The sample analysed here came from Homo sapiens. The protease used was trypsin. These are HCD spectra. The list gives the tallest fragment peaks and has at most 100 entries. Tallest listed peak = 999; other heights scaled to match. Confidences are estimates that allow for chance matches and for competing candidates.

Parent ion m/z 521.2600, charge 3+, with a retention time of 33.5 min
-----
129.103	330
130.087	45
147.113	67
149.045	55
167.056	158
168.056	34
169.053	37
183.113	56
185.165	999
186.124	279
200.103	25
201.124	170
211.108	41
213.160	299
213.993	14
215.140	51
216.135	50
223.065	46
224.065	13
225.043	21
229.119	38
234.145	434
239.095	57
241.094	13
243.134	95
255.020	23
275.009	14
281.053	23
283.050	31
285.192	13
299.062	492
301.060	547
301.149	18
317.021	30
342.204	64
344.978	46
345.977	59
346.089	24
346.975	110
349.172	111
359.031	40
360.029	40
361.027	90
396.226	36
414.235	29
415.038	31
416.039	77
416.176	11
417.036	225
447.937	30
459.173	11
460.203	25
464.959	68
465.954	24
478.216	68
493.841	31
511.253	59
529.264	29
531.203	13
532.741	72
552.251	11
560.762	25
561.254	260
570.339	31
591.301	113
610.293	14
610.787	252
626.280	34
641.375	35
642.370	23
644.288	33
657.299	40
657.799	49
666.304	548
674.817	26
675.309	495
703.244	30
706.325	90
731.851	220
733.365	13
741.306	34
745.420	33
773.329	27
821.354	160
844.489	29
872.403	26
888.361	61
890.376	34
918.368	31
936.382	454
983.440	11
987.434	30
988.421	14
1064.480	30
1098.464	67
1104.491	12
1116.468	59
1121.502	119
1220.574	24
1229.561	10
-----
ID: VIEVGKN(deam)DDLEDSK
Confidence in the match: 0.99
Modified residues: deamidation on N7
Chemical formula: C65H108N16O28
Share of listed intensity explained: 64%
Bonds covered: 13 of 13
Taxon: Homo sapiens
Order taken from the database: none
What each peak is:
147.113	y1 +K
234.145	y2 +S
349.172	y3 +D
478.216	y4 +E
591.301	y5 +L
706.325	y6 +D
821.354	y7 +D
936.382	y8 +N(deam)
1064.480	y9 +K
532.741	y9^2
1121.502	y10 +G
561.254	y10^2
1220.574	y11 +V
610.787	y11^2
675.309	y12^2 +E
731.851	y13^2 +I
213.160	b2 +VI
342.204	b3 +E
129.103	y1-18
130.087	y1-17
216.135	y2-18
460.203	y4-18
918.368	y8-18
552.251	y10-18^2
666.304	y12-18^2
185.165	a2
186.124	int GK
201.124	int EV-28
211.108	int EV-18
215.140	int IE-28
229.119	int EV
243.134	int IE
285.192	int VGK
301.149	int GKN(deam)
346.089	int N(deam)DD
414.235	int EVGK
416.176	int GKN(deam)D
459.173	int N(deam)DDL